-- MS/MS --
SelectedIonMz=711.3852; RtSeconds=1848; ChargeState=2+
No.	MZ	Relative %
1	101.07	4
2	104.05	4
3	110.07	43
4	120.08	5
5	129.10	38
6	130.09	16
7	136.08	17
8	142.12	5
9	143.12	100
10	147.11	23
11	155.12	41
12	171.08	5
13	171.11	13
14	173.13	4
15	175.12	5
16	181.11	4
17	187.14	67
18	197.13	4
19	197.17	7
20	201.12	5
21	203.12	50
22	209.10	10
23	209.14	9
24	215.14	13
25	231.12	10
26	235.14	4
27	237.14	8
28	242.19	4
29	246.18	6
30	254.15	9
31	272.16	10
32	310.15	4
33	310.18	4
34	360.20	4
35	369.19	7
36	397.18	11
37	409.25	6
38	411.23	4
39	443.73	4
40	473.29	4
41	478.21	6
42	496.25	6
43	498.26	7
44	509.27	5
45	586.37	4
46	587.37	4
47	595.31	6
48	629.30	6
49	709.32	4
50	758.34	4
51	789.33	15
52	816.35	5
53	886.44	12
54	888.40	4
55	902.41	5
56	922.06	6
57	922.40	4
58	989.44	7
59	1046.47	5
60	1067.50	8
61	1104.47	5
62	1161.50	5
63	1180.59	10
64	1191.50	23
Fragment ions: {"immonium Q": 101.07, "immonium F": 120.08, "y1-H2O": 129.10, "y1-NH3": 130.09, "y1": 147.11, "y2-NH3": 201.12, "b2": 242.19, "y5": 509.27, "y10": 1067.50, "y11": 1180.59}
What it could be: {"KILSDIQDGSFAK": "90%"}
Mods: none
Bond coverage: 4 of 12
Precursor neutral mass: 1420.756 Da
Order taken from the database: K1-I2, S4-D8, G9-A12
Another precursor seems to contribute: VMSDSIC[+57.0215]MSTYK (2+, m/z 711.31): b2 231.12, y2 310.18, y3 411.23, y4 498.26, y5 629.30, y6 789.33, y7 902.41, y8 989.44, y9 1104.47, y10 1191.50

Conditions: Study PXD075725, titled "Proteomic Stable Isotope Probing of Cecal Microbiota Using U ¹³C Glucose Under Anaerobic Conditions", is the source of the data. Sample conditions: organism: mouse cecal microbiota; treatment: 100% U-13C glucose labelling; medium: deoxygenated M9 medium with 0.3 g/L sodium thioglycolate; setting: anaerobic incubation. Protease used: trypsin. The mass spectrometer used was Orbitrap Fusion Lumos, with HCD as the fragmentation method.